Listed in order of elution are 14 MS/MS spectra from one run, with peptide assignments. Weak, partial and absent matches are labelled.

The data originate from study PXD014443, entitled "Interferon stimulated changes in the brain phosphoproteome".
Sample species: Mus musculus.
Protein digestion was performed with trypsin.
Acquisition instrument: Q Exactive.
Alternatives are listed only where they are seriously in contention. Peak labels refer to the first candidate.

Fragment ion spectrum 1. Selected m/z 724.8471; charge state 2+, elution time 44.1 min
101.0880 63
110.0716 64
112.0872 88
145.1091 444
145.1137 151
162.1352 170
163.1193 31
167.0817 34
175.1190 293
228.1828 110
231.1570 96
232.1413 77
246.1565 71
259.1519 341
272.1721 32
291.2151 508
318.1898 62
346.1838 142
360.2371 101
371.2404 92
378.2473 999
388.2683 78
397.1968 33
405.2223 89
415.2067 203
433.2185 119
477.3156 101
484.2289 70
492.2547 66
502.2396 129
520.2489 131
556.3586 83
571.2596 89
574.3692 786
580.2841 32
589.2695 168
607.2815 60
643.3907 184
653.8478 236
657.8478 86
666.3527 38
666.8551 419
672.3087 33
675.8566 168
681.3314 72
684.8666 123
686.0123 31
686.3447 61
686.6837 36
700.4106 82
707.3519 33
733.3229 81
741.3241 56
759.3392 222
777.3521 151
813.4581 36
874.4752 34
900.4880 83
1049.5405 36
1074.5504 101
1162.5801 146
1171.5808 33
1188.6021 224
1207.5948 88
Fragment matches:
ion	m/z
y1 +K[+144.1021]	291.2151
y2 +S	378.2473
y3 +V	477.3156
y4 +P	574.3692
b1 +[+144.1021]-N	259.1519
b2 +S	346.1838
b3 +S	433.2185
b4 +S	520.2489
b5 +S	607.2815
y2-H2O	360.2371
y4-H2O	556.3586
y5-H3PO4	643.3907
b3-H2O	415.2067
b4-H2O	502.2396
b5-H2O	589.2695
b7-H3PO4	777.3521
a1	231.1570
a2	318.1898
a3	405.2223
a4	492.2547
precursor-H3PO4^2	675.8566
whole tag	145.1091
Candidate: [+144.1021]-NSSSSTS[+79.9663]PVSK[+144.1021], probability 98%
Chemical formula: C50[13C]6H98N15[15N]2O25P | Precursor mass error: -0.2 ppm

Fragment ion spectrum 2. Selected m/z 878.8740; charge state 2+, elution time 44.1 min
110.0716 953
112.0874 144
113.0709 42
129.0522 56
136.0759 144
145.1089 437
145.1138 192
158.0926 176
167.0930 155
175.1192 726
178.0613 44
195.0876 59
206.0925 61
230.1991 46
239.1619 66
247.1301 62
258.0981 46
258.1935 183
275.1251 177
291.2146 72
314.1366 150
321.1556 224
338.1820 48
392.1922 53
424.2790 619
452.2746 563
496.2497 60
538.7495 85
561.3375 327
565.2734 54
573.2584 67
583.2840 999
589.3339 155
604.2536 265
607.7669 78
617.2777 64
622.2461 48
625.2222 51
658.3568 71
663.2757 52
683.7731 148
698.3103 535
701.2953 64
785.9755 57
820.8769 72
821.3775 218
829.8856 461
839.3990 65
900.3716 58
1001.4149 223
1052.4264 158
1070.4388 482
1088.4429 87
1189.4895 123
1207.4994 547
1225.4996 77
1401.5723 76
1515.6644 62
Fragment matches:
ion	m/z
y1 +R	175.1192
y2 +Y	338.1820
y4 +SA	496.2497
y5 +S	583.2840
y6 +D	698.3103
y8 +SD	900.3716
y9 +T	1001.4149
b1 +[+144.1021]-I	258.1935
b3 +GH	452.2746
b4 +H	589.3339
y1-NH3	158.0926
y2-NH3	321.1556
y3-NH3	392.1922
y5-H2O	565.2734
y10-H3PO4	1070.4388
y11-H3PO4	1207.4994
y11-H3PO4^2	604.2536
b5-H3PO4	658.3568
b9-H3PO4^2	538.7495
b10-H2O^2	622.2461
a1	230.1991
a3	424.2790
a4	561.3375
precursor-H3PO4^2	829.8856
int. GH-CO	167.0930
int. GH	195.0876
int. HH-CO	247.1301
int. HH	275.1251
H immonium	110.0716
R-NH3 immonium	112.0874
Y immonium	136.0759
whole tag	145.1089
Candidate: [+144.1021]-IGHHS[+79.9663]TSDDSSAYR, probability 98%
Chemical formula: C66[13C]3H106N22[15N]O29P | Precursor mass error: -0.1 ppm | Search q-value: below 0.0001

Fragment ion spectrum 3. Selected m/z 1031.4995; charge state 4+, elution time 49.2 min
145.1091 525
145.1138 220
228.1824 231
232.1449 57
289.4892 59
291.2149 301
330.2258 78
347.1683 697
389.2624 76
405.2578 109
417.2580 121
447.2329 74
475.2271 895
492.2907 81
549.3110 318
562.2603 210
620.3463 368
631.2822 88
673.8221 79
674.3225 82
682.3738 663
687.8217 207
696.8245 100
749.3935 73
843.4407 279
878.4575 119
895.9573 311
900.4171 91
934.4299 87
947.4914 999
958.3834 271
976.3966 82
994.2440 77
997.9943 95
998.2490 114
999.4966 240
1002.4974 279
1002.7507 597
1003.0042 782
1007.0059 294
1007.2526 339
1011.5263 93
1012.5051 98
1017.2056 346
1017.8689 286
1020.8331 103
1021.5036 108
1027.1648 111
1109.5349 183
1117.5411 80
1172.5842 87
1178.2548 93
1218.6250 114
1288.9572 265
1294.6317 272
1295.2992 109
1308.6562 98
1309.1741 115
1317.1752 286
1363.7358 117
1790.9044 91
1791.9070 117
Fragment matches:
ion	m/z
y1 +K[+144.1021]	291.2149
y2 +N	405.2578
y3 +S	492.2907
y4 +G	549.3110
y5 +A	620.3463
y6 +E	749.3935
y8 +PT	947.4914
y11 +SGK[+144.1021]	1363.7358
y11^2	682.3738
y16	1790.9044
y16^2	895.9573
y24^2	1317.1752
y24^3	878.4575
y27^3 +SGK[+144.1021]	1017.2056
b1 +[+144.1021]-S	232.1449
b2 +D	347.1683
b3 +Q	475.2271
b4 +S	562.2603
y24-NH3^2	1308.6562
b5-H3PO4	631.2822
b8-H3PO4	976.3966
b11-H3PO4^2	696.8245
a3	447.2329
precursor-H3PO4^4	1007.0059
int. GK[+144.1021]	330.2258
int. SGK[+144.1021]	417.2580
whole tag	145.1091
precursor-H3PO4^4 isotope	1007.2526
y16 isotope	1791.9070
Candidate: [+144.1021]-SDQSS[+79.9663]TEDSGK[+144.1021]PTGGNSGK[+144.1021]PTGGDSGK[+144.1021]PTEAGSNK[+144.1021], probability 65%; [+144.1021]-SDQSST[+79.9663]EDSGK[+144.1021]PTGGNSGK[+144.1021]PTGGDSGK[+144.1021]PTEAGSNK[+144.1021], probability 20%; other, probability 15%

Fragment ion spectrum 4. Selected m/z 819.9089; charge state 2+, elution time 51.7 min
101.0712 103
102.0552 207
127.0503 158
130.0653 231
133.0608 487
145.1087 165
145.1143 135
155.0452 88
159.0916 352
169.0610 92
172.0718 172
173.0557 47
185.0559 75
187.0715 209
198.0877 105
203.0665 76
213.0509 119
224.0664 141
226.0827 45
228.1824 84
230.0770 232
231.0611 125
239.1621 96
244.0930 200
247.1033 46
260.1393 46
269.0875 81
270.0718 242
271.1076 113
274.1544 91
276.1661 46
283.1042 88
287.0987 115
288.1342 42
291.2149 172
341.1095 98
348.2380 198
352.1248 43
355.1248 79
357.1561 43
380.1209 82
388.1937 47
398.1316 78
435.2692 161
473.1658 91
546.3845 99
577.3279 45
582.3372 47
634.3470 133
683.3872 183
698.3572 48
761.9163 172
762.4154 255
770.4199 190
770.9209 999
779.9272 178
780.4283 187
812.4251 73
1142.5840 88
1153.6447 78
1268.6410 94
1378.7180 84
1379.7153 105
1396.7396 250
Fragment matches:
ion	m/z
y1 +K[+144.1021]	291.2149
y2 +G	348.2380
y3 +S	435.2692
y4 +F	582.3372
y5 +T	683.3872
y6 +E	812.4251
b1 +[+144.1021]-E	274.1544
b2 +N	388.1937
y8-H3PO4	1153.6447
y8-H3PO4^2	577.3279
y9-H3PO4^2	634.3470
precursor-H3PO4^2	770.9209
E immonium	102.0552
whole tag	145.1087
Candidate: [+144.1021]-ENS[+79.9663]K[+144.1021]ETFSGK[+144.1021], probability 99%
Chemical formula: C59[13C]9H112N16[15N]3O25P | Precursor mass error: +0.3 ppm | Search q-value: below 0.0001

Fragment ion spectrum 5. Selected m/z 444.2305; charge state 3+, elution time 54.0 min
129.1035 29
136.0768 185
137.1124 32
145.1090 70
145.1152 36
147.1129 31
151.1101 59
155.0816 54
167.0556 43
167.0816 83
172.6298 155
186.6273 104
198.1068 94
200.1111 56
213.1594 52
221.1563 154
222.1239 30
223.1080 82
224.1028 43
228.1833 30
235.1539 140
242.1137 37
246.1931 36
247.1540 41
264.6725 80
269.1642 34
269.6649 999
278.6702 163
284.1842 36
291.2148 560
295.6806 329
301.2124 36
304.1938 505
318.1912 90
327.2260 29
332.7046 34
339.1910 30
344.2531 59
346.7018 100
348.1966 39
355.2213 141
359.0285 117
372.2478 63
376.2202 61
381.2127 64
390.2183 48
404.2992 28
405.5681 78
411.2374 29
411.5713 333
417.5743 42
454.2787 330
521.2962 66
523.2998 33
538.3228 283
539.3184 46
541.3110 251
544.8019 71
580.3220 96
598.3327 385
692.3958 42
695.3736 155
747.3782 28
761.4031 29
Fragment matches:
ion	m/z
y1 +K[+144.1021]	291.2148
y2 +Y	454.2787
y3 +S	541.3110
y4 +G	598.3327
y5^2 +P	348.1966
b1 +[+144.1021]-R	301.2124
b1^2	151.1101
b2 +A	372.2478
b2^2	186.6273
b3^2 +P	235.1539
y3-H2O	523.2998
y4-H2O	580.3220
y5-H2O^2	339.1910
b2-NH3	355.2213
b4-H3PO4	538.3228
b4-H3PO4^2	269.6649
b5-H3PO4^2	318.1912
b6-H3PO4	692.3958
b6-H3PO4^2	346.7018
b7-H3PO4^2	390.2183
a2	344.2531
precursor-H3PO4^3	411.5713
int. PG	155.0816
int. PGS-H2O	224.1028
int. PGS	242.1137
Y immonium	136.0768
whole tag	145.1090
Candidate: [+144.1021]-RAPS[+79.9663]PGSYK[+144.1021], probability 99%
Chemical formula: C50[13C]6H92N15[15N]2O18P | Precursor mass error: +0.8 ppm | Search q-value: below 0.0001

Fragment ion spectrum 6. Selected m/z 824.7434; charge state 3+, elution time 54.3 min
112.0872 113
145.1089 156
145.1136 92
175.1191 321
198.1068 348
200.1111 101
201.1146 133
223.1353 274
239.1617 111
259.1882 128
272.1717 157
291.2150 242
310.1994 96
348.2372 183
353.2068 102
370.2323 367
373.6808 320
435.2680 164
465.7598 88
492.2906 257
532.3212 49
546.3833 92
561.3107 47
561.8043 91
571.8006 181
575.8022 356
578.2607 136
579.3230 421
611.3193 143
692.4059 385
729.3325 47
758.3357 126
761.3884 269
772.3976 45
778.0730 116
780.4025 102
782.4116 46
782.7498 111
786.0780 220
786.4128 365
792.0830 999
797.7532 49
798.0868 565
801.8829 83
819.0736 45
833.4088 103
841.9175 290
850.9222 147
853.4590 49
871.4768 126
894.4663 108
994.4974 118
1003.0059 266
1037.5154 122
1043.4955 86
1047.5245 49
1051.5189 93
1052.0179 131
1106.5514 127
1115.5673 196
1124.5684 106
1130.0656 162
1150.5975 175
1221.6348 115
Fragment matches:
ion	m/z
y1 +K[+144.1021]	291.2150
y2 +G	348.2372
y3 +S	435.2680
y4 +G	492.2906
y5 +S	579.3230
y6 +I	692.4059
y8 +SD	894.4663
y13^2	761.3884
y18^2	1003.0059
y5-H2O	561.3107
y10-NH3	1106.5514
y18-NH3^2	994.4974
y19-H3PO4^2	1037.5154
b2-H3PO4	370.2323
b7-H3PO4	853.4590
b14-H3PO4^2	841.9175
precursor-H3PO4^3	792.0830
precursor-NH3^3	819.0736
R-NH3 immonium	112.0872
whole tag	145.1089
Candidate: [+144.1021]-RS[+79.9663]PASIDRQNTQSDISGSGK[+144.1021], probability 80%; [+144.1021]-RSPASIDRQNT[+79.9663]QSDISGSGK[+144.1021], probability 10%; [+144.1021]-RSPAS[+79.9663]IDRQNTQSDISGSGK[+144.1021], probability 5%

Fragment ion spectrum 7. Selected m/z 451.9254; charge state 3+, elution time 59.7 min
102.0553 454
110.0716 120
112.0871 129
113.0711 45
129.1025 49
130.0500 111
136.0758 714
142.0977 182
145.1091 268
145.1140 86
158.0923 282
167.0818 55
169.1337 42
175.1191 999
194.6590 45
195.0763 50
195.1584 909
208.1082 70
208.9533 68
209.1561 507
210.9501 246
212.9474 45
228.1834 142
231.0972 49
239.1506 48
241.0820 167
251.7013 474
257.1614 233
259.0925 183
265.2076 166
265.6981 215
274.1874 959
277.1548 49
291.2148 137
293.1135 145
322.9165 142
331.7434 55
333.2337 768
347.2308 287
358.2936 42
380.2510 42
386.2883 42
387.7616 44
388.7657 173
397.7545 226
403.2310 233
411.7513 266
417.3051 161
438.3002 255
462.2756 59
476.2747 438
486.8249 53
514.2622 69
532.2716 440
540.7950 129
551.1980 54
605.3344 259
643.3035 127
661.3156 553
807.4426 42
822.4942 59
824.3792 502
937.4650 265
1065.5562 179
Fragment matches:
ion	m/z
y1 +R	175.1191
y2 +V	274.1874
y3 +E	403.2310
y4 +E	532.2716
y5 +E	661.3156
y6 +Y	824.3792
y7 +I	937.4650
b1 +[+144.1021]-K[+144.1021]	417.3051
b1^2	209.1561
b2^2 +I	265.6981
b3^2 +Y	347.2308
b4 +E	822.4942
b4^2	411.7513
b5^2 +E	476.2747
b6^2 +E	540.7950
y1-NH3	158.0923
y2-NH3	257.1614
y4-H2O	514.2622
y5-H2O	643.3035
int. EE-CO	231.0972
int. EE-H2O	241.0820
int. EE	259.0925
int. IY	277.1548
int. YE	293.1135
int. YEEE	551.1980
E immonium	102.0553
R-NH3 immonium	112.0871
Y immonium	136.0758
whole tag	145.1091
Candidate: [+144.1021]-K[+144.1021]IYEEEVR, probability 99%
Chemical formula: C55[13C]6H100N14[15N]2O18 | Precursor mass error: +0.0 ppm | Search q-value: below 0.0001

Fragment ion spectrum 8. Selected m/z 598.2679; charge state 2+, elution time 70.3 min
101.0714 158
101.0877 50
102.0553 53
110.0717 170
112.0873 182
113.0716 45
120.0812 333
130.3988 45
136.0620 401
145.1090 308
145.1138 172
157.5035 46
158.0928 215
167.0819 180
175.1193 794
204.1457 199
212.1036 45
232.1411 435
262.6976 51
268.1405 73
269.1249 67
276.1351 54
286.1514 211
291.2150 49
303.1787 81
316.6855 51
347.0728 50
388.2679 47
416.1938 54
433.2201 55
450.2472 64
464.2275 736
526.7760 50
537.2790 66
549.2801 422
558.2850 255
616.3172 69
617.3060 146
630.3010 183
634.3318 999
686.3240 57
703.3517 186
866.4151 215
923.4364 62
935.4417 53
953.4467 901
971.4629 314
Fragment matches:
ion	m/z
y1 +R	175.1193
y2 +Q	303.1787
y3 +F	450.2472
y4 +S	537.2790
y5 +P	634.3318
b1 +[+144.1021]-S	232.1411
y1-NH3	158.0928
y2-NH3	286.1514
y3-NH3	433.2201
y5-H2O	616.3172
y5-NH3	617.3060
y6-H3PO4	703.3517
y7-H3PO4	866.4151
b3-H3PO4	464.2275
b7-H3PO4	923.4364
a1	204.1457
precursor-H3PO4^2	549.2801
int. FQ	276.1351
Q immonium	101.0714
R-NH3 immonium	112.0873
F immonium	120.0812
whole tag	145.1090
Candidate: [+144.1021]-SYS[+79.9663]PSFQR, probability 99%
Chemical formula: C47[13C]3H75N13[15N]O18P | Precursor mass error: +1.7 ppm

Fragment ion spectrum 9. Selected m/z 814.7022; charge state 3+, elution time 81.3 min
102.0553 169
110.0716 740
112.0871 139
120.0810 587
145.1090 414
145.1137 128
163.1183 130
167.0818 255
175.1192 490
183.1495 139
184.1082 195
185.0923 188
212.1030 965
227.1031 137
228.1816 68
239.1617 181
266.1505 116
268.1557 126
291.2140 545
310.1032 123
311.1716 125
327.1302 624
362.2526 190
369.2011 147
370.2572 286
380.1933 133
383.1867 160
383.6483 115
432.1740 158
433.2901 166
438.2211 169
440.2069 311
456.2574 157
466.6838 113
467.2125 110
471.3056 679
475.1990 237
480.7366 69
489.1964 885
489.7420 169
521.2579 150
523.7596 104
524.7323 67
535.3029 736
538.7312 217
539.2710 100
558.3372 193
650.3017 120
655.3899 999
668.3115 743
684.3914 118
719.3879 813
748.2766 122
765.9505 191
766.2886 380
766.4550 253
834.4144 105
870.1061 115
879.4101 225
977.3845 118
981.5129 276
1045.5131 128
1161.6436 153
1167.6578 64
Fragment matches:
ion	m/z
y1 +K[+144.1021]	291.2140
y3 +PM[+15.9949]	535.3029
y3^2	268.1557
y5 +PS	719.3879
y6 +D	834.4144
y8 +PN	1045.5131
b2 +[+144.1021]-SH	369.2011
b5 +S[+79.9663]TE	766.2886
b5^2	383.6483
b6^2 +P	432.1740
b7 +N	977.3845
b7^2	489.1964
b8^2 +V	538.7312
y3-CH4SO	471.3056
y4-CH4SO	558.3372
y5-CH4SO	655.3899
y8-CH4SO	981.5129
b3-H3PO4	438.2211
b4-H3PO4	539.2710
b5-H3PO4	668.3115
b5-H2O	748.2766
b6-H3PO4^2	383.1867
b7-H3PO4	879.4101
b7-H3PO4^2	440.2069
b8-H3PO4^2	489.7420
b11-H3PO4^2	650.3017
int. PS-H2O	167.0818
int. PN-CO	184.1082
int. PS	185.0923
int. PN	212.1030
int. EP	227.1031
int. PNV	311.1716
int. PND	327.1302
E immonium	102.0553
H immonium	110.0716
F immonium	120.0810
whole tag	145.1090
Candidate: [+144.1021]-SHS[+79.9663]TEPNVSSFPNDPSPM[+15.9949]K[+144.1021], probability 95%
Chemical formula: C95[13C]6H157N26[15N]2O38PS | Precursor mass error: +1.4 ppm | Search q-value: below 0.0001

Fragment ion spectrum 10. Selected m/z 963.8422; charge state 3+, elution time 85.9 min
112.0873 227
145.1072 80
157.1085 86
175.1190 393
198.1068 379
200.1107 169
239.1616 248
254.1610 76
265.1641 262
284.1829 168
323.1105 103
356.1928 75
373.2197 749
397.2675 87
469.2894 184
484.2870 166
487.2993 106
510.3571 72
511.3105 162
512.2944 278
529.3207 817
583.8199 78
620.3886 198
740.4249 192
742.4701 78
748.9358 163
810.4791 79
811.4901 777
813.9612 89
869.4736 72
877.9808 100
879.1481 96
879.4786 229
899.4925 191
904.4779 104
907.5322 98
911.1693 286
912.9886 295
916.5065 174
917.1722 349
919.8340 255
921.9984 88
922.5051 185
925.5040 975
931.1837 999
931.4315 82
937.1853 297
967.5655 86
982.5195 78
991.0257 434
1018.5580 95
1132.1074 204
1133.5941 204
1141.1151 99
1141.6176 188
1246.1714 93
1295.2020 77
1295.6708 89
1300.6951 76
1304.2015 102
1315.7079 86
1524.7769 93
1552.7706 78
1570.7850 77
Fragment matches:
ion	m/z
y1 +R	175.1190
y3 +PT	373.2197
y4 +R	529.3207
y4^2	265.1641
y8	967.5655
y8^2	484.2870
y9^2 +K[+144.1021]	620.3886
y11^2 +QE	748.9358
y13^2 +EE	877.9808
y15^2 +PE	991.0257
b6	742.4701
y1-H2O	157.1085
y3-NH3	356.1928
y4-H2O	511.3105
y4-NH3	512.2944
y11-NH3^2	740.4249
y13-NH3^2	869.4736
y15-NH3^2	982.5195
y21-H3PO4^2	1246.1714
b2-NH3	397.2675
b3-NH3	510.3571
b7-H3PO4	811.4901
b10-H3PO4^2	583.8199
b11-H3PO4	1295.6708
b13-H3PO4	1552.7706
b14-H3PO4^2	912.9886
b18-H3PO4^2	1132.1074
precursor-H3PO4^3	931.1837
int. RP	254.1610
R-NH3 immonium	112.0873
Candidate: [+144.1021]-RILGSAS[+79.9663]PEEEQEK[+144.1021]PILDRPTR, probability 99%
Chemical formula: C115[13C]6H206N35[15N]2O42P | Precursor mass error: +1.6 ppm | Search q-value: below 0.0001

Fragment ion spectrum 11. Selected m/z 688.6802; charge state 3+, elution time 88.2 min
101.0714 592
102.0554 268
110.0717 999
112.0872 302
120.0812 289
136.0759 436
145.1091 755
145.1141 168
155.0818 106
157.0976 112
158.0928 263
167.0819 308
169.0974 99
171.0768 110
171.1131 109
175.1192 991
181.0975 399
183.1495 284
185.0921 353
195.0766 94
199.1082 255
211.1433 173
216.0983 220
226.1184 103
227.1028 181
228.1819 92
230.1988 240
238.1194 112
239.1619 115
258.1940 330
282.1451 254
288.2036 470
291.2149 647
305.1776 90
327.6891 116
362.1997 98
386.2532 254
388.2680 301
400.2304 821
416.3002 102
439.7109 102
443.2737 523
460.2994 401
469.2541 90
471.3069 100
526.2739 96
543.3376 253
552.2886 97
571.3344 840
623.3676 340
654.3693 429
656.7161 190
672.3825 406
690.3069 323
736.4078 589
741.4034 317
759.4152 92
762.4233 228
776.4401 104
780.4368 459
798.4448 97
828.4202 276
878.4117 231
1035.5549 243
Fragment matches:
ion	m/z
y1 +R	175.1192
y3 +PQ	400.2304
y7	878.4117
y7^2	439.7109
b1 +[+144.1021]-L	258.1940
b3 +AG	386.2532
b4 +G	443.2737
b5 +Q	571.3344
b6 +T	672.3825
b7 +S	759.4152
y1-NH3	158.0928
y4-H3PO4	469.2541
y7-H3PO4	780.4368
b6-H2O	654.3693
b7-H2O	741.4034
a1	230.1988
a5	543.3376
Q immonium	101.0714
R-NH3 immonium	112.0872
whole tag	145.1091
Candidate: [+144.1021]-LAGGQTSQPTTPLTS[+79.9663]PQR, probability 95%
Chemical formula: C81[13C]3H143N25[15N]O32P | Precursor mass error: +0.8 ppm

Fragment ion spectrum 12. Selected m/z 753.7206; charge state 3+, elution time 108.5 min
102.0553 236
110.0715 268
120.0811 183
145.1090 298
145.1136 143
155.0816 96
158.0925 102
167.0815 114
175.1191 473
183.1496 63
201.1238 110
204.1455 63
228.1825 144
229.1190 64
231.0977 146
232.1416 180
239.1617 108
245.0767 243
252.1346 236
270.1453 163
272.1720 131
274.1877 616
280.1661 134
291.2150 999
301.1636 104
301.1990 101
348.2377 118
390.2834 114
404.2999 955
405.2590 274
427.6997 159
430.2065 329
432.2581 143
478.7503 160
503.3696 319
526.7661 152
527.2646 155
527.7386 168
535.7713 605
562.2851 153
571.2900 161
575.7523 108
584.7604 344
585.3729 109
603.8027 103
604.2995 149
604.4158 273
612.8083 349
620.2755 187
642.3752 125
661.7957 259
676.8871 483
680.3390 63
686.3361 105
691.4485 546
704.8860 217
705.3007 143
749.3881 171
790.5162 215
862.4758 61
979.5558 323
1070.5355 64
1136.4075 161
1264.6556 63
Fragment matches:
ion	m/z
y1 +K[+144.1021]	291.2150
y2 +L	404.2999
y3 +V	503.3696
y4 +T	604.4158
y5 +S	691.4485
y6 +V	790.5162
b1 +[+144.1021]-S	232.1416
b6^2	427.6997
b8^2 +AE	527.7386
b9^2 +N	584.7604
b10^2 +A	620.2755
y1-NH3	274.1877
b2-H3PO4	301.1636
b8-H3PO4^2	478.7503
b9-H3PO4	1070.5355
b9-H3PO4^2	535.7713
b9-H2O^2	575.7523
b10-H3PO4^2	571.2900
b11-H2O^2	661.7957
b12-H3PO4^2	686.3361
a1	204.1455
int. TV	201.1238
int. EV	229.1190
int. TE	231.0977
E immonium	102.0553
whole tag	145.1090
Candidate: [+144.1021]-SS[+79.9663]LRGEAENATEVSTVLK[+144.1021], probability 90%; [+144.1021]-S[+79.9663]SLRGEAENATEVSTVLK[+144.1021], probability 10%
Chemical formula: C86[13C]6H160N25[15N]2O36P | Precursor mass error: +0.0 ppm | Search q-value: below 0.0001

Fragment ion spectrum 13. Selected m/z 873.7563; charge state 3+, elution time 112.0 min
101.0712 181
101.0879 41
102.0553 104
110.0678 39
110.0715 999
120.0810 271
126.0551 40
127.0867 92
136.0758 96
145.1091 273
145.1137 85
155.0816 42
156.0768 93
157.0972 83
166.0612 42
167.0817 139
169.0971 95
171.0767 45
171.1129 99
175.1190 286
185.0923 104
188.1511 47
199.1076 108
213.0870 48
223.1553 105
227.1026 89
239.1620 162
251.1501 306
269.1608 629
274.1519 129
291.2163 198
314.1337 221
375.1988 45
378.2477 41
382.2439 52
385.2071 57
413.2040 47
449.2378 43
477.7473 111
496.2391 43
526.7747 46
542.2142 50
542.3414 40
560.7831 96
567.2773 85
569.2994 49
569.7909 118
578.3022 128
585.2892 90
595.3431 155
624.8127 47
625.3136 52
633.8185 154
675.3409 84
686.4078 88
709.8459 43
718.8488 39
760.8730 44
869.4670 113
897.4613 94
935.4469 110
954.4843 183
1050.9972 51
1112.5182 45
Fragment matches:
ion	m/z
y2 +HL	269.1608
y3 +I	382.2439
y8	869.4670
y2-H2O	251.1501
b5-H3PO4	595.3431
b7-H3PO4^2	385.2071
b8-H3PO4	897.4613
b8-H3PO4^2	449.2378
b9-H3PO4	954.4843
b9-H3PO4^2	477.7473
b11-H3PO4^2	569.7909
b12-H3PO4^2	633.8185
a1	188.1511
int. PTD	314.1337
int. PTDV	413.2040
int. PTDVTA	585.2892
Q immonium	101.0712
H immonium	110.0715
whole tag	145.1091
Candidate: [+144.1021]-APRGS[+79.9663]SSQGPSQTSTPTDVTAIHL, probability 35%; [+144.1021]-APRGSSS[+79.9663]QGPSQTSTPTDVTAIHL, probability 25%; [+144.1021]-APRGSS[+79.9663]SQGPSQTSTPTDVTAIHL, probability 25%

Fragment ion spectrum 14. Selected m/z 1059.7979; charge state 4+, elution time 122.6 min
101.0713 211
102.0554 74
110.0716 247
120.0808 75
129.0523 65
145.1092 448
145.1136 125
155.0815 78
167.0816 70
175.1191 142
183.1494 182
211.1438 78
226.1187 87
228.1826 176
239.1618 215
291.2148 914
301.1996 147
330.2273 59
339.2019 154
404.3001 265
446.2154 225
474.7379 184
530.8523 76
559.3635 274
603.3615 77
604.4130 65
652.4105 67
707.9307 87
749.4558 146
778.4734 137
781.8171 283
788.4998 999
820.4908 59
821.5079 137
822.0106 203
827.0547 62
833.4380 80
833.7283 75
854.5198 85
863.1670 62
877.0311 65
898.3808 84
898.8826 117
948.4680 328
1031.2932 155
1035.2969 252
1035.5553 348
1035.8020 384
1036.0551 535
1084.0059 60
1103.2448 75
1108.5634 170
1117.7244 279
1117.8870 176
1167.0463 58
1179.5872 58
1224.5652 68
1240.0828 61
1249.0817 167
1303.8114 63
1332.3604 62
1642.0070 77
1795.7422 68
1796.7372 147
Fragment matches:
ion	m/z
y1 +K[+144.1021]	291.2148
y2 +I	404.3001
y4 +SI	604.4130
y6 +PS	788.4998
y7^2 +K[+144.1021]	530.8523
y8 +G	1117.7244
y8^2	559.3635
y10 +SV	1303.8114
y10^2	652.4105
y13 +PIQ	1642.0070
y13^2	821.5079
y18^3	781.8171
y20^3 +ED	863.1670
b2 +[+144.1021]-WD	446.2154
b4 +K[+144.1021]D	833.4380
b5 +D	948.4680
b5^2	474.7379
b7 +FE	1224.5652
y11-NH3^2	707.9307
y14-NH3^2	877.0311
b12-H3PO4	1795.7422
b12-H3PO4^2	898.3808
b14-H3PO4^2	1084.0059
b17-H3PO4^2	1249.0817
precursor-H3PO4^4	1035.2969
int. PI-CO	183.1494
int. PI	211.1438
int. QP	226.1187
int. GK[+144.1021]	330.2273
int. QPI	339.2019
int. K[+144.1021]TTQ	603.3615
Q immonium	101.0713
E immonium	102.0554
F immonium	120.0808
whole tag	145.1092
y13^2 isotope	822.0106
b12-H3PO4^2 isotope	898.8826
precursor-H3PO4^4 isotope	1035.5553
precursor-H3PO4^4 2nd isotope	1035.8020
precursor-H3PO4^4 3rd isotope	1036.0551
Candidate: [+144.1021]-WDK[+144.1021]DDFES[+79.9663]EEEDVK[+144.1021]TTQPIQSVGK[+144.1021]PSSIIK[+144.1021], probability 95%
Chemical formula: C170[13C]15H296N42[15N]5O63P | Precursor mass error: +3.0 ppm | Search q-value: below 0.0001